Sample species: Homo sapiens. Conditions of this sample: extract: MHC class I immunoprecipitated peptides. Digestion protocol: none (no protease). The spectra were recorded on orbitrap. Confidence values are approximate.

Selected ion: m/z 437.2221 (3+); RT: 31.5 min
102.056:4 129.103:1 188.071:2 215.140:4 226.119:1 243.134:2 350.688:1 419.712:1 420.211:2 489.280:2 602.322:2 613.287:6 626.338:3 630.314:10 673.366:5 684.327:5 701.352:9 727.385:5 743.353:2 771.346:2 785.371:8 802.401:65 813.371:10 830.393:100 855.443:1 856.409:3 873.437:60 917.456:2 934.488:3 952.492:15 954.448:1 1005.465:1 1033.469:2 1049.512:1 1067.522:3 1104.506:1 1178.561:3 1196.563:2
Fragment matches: 102.056 -> imm E | 215.140 -> a2 | 243.134 -> b2 | 419.712 -> y7-NH3(2+) | 489.280 -> y4 | 626.338 -> y5 | 684.327 -> b6 | 727.385 -> y6 | 855.443 -> y7 | 934.488 -> y8-H2O | 952.492 -> y8 | 1049.512 -> y9-H2O | 1067.522 -> y9 | 1178.561 -> b10 | 1196.563 -> y10
Best hit: LEDPQTHSNRI (90%)
PTMs: none | Molecular formula: C54H88N18O20 | Precursor error: +1.7 ppm | Backbone bonds with an ion: 8 of 10 | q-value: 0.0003 | Protein match: Heat shock protein HSP 90-beta (HSP90AB1, P08238) | Position in protein: 670-680 | Organism: Homo sapiens